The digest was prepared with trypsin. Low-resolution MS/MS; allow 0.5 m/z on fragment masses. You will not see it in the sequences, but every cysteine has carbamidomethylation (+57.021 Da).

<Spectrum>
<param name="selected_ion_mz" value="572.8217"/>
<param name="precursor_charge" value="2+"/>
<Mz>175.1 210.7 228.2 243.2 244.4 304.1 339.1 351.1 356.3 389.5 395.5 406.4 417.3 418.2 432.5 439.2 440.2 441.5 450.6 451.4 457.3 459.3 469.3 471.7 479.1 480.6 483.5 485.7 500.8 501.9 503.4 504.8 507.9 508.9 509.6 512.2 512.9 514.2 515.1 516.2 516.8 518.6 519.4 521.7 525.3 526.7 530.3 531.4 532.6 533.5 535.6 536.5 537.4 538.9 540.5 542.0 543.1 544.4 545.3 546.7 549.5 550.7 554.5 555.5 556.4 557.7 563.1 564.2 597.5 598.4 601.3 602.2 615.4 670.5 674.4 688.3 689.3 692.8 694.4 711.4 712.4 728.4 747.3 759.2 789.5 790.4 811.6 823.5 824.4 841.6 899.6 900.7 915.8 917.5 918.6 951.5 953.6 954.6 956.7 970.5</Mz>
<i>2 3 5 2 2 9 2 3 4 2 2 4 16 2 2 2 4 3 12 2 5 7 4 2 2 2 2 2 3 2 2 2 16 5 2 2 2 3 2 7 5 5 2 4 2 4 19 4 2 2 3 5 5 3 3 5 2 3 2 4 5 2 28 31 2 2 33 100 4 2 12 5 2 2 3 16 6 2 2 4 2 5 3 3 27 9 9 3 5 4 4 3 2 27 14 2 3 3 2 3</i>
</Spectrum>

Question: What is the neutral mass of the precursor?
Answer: That works out to 1143.629 Da: (m/z − 1.00728) × 2.

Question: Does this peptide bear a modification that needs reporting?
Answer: None to report.

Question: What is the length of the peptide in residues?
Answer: 10 residues long.

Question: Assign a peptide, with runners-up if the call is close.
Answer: LNQTSALIER [99%]

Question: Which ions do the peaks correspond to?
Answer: 304.1 [y2]; 417.3 [y3]; 530.3 [y4]; 601.3 [y5]; 688.3 [y6]; 789.5 [y7]; 917.5 [y8]; 228.2 [b2]; 356.3 [b3]; 457.3 [b4]; 544.4 [b5]; 615.4 [b6]; 728.4 [b7]; 841.6 [b8]; 970.5 [b9]; 439.2 [b4-H2O]; 440.2 [b4-NH3]; 711.4 [b7-NH3]; 823.5 [b8-H2O]; 824.4 [b8-NH3]; 953.6 [b9-NH3]; 564.2 [parent-H2O²⁺]; 418.2 [y3 13C]; 531.4 [y4 13C]; 545.3 [b5 13C]; 602.2 [y5 13C]; 689.3 [y6 13C]; 712.4 [b7-NH3 13C]; 790.4 [y7 13C]; 918.6 [y8 13C]

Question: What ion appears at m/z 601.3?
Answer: The peak at m/z 601.3 is y5: the last 5 residues (ALIER), charge 1+.

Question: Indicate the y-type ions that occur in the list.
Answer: y2, y3, y4, y5, y6, y7 and y8.